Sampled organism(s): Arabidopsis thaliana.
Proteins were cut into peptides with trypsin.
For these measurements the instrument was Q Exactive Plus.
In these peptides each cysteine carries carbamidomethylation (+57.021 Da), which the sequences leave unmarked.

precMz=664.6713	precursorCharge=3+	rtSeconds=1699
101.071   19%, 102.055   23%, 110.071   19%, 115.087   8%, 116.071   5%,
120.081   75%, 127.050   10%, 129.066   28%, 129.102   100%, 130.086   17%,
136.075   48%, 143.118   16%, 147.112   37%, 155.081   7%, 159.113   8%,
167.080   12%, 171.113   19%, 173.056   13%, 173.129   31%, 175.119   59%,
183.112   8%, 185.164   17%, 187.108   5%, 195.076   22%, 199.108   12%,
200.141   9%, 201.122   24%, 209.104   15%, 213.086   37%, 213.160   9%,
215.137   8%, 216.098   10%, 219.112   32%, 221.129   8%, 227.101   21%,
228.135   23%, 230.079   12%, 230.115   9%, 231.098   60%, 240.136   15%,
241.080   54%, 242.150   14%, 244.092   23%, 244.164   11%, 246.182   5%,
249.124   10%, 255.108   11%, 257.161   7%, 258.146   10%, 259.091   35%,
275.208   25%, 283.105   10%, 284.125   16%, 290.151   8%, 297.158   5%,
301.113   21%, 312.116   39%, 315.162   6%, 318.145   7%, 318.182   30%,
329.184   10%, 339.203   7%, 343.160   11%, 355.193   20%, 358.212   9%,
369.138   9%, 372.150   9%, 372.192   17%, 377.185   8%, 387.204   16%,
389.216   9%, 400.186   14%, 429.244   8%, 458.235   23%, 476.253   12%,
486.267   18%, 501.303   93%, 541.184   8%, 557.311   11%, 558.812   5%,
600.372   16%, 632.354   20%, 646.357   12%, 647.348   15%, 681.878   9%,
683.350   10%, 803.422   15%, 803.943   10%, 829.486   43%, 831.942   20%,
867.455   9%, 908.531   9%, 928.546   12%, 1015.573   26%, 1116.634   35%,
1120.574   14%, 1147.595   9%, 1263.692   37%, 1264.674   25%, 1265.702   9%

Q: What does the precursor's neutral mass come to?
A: 1990.992 Da = 3 × (m/z − 1.00728).

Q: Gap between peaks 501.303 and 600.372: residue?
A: Spacing 99.069 -> valine (V), residue mass 99.068.

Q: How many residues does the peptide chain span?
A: 19 residues in total.

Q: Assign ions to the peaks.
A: 101.071 -> imm(Q), 102.055 -> a1, 120.081 -> imm(F), 129.102 -> y1-H2O, 130.086 -> y1-NH3, 147.112 -> y1, 228.135 -> internal GAV, 230.079 -> internal GN[+0.9840]G, 231.098 -> a2, 241.080 -> b2-H2O, 242.150 -> y4-H2O++, 244.092 -> internal AGN[+0.9840], 259.091 -> b2, 275.208 -> y2, 301.113 -> internal AGN[+0.9840]G, 312.116 -> b3-H2O, 318.182 -> internal AVF, 329.184 -> internal VTQ, 343.160 -> internal N[+0.9840]GAV, 369.138 -> b4-H2O, 501.303 -> y4, 541.184 -> b6-H2O, 558.812 -> y10++, 600.372 -> y5, 632.354 -> y11++, 681.878 -> y12++, 803.422 -> y15++, 829.486 -> y7, 831.942 -> y16++, 867.455 -> y17++, 928.546 -> y8, 1015.573 -> y9, 1116.634 -> y10, 1263.692 -> y11

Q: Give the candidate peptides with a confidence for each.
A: EEAGN[+0.9840]GAVFTSVTQVPEKK, 95%

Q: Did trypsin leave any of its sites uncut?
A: The number of missed sites is 1: after K18.